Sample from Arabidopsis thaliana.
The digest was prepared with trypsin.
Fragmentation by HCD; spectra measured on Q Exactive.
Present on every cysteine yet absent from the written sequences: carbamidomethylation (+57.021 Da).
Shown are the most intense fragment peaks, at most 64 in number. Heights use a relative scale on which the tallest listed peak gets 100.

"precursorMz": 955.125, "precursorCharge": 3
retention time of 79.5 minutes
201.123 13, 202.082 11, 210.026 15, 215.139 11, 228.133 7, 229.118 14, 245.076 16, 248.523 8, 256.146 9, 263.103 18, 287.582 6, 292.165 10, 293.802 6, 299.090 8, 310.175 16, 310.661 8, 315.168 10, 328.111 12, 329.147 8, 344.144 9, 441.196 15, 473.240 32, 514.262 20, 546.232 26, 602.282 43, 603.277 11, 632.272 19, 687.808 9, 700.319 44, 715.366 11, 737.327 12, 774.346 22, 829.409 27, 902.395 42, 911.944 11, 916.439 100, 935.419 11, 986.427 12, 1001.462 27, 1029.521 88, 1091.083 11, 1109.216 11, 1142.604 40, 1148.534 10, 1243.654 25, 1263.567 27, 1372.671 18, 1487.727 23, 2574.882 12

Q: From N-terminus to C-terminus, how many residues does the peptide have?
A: Peptide length = 25 residues.

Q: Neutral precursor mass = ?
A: (m/z − 1.00728) × 3 = 2862.353 Da.

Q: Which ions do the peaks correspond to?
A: 310.175 [y2] | 473.240 [y3] | 602.282 [y4] | 715.366 [y5] | 829.409 [y6] | 916.439 [y7] | 1029.521 [y8] | 1142.604 [y9] | 1243.654 [y10] | 1487.727 [y12] | 329.147 [b4] | 514.262 [b6] | 700.319 [b8] | 902.395 [b9] | 1001.462 [b10] | 1148.534 [b11] | 1263.567 [b12] | 292.165 [y2-18] | 737.327 [b14-18^2] | 201.123 [internal LS] | 202.082 [internal SN] | 215.139 [internal TL] | 228.133 [internal NI] | 229.118 [internal DI] | 245.076 [internal DE] | 263.103 [internal FD] | 315.168 [internal KDA] | 344.144 [internal DID]

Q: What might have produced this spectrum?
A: VGGDGKDAW[Oxidation]VFDIDETLLSNIEYYK - good, 90%

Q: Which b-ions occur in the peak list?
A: b4, b6, b8, b9, b10, b11 and b12.